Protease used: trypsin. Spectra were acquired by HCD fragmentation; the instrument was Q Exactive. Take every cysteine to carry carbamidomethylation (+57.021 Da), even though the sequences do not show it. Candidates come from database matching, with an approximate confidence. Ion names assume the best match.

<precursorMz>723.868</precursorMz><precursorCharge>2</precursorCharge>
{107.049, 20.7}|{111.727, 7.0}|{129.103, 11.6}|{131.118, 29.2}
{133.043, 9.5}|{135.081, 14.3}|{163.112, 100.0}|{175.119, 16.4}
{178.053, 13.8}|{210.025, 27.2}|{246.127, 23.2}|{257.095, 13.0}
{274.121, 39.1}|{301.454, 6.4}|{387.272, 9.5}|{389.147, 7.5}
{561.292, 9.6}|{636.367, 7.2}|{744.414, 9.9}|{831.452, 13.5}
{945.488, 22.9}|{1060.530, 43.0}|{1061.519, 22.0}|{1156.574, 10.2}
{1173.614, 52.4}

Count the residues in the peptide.
Length: 12 residues.

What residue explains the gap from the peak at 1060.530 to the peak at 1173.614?
Spacing 113.084 -> leucine or isoleucine (L/I), residue mass 113.084.

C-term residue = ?
R, that is, arginine.

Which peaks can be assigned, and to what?
133.043 (immonium C(cam)), 175.119 (y1), 246.127 (a2), 274.121 (b2), 387.272 (y3), 389.147 (int. CLD), 744.414 (y6), 831.452 (y7), 945.488 (y8), 1060.530 (y9), 1156.574 (y10-NH3), 1173.614 (y10)

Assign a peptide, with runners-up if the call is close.
LCLDNSELDVLR
Probability correct: 99%
Other possibilities: none in contention

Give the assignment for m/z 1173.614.
What appears at m/z 1173.614 is y10, namely the last 10 residues (LDNSELDVLR), charge 1+.

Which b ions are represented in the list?
b2.